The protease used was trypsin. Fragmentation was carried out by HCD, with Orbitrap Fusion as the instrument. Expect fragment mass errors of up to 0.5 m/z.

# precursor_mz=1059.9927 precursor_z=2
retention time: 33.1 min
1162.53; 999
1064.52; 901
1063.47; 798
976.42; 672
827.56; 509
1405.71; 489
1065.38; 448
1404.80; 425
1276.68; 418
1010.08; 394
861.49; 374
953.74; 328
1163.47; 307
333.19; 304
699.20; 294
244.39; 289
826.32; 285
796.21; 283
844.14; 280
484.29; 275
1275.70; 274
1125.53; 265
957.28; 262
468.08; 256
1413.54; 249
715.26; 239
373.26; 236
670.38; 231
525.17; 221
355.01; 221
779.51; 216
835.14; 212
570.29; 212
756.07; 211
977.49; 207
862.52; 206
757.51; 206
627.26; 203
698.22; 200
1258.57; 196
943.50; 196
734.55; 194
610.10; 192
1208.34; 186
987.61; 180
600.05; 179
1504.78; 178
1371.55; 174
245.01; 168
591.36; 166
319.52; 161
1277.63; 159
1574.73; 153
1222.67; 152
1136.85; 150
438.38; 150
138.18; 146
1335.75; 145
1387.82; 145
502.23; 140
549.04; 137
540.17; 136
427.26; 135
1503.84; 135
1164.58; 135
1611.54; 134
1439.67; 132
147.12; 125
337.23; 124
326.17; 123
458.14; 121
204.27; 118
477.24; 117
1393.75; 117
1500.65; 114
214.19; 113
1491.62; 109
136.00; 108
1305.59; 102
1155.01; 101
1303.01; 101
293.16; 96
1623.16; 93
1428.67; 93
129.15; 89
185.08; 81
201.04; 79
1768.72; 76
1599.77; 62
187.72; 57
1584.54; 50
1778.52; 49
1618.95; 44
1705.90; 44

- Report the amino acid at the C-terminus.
  That is lysine (K).

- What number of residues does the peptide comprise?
  20 residues.

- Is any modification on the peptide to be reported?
  No reportable modification.

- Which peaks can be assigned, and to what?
  y1-H2O 129.15; y1 147.12; y3 333.19; b4-H2O 355.01; b4 373.26; b5-H2O 484.29; b5 502.23; b7-NH3 698.22; b7 715.26; b8-H2O 826.32; b8 844.14; b9 957.28; y9 976.42; y9 M+1 977.49; y10 1063.47; b11-H2O 1125.53; y11 1162.53; y11 M+1 1163.47; y12-NH3 1258.57; y12 1275.70; y13 1404.80; y14 1503.84; b15-NH3 1584.54; y15-H2O 1599.77; b17-H2O 1768.72

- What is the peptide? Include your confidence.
  #1 GGEEENVEIVSSDQQNASVK - 0.99